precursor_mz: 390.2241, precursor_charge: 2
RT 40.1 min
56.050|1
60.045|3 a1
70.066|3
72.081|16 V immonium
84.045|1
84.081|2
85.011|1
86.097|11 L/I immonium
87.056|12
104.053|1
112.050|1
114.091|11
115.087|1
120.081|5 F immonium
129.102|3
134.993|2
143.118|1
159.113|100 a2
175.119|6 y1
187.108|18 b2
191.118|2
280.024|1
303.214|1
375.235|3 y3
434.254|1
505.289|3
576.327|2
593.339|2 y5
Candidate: SVAFSLR 75%

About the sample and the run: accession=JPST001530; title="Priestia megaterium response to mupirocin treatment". Species of origin: Priestia megaterium NBRC 15308 = ATCC 14581. Sample details: strain: NBRC 15308 (ATCC 14581). Peptides were generated by digestion with trypsin. Mass spectrometer used: Q Exactive.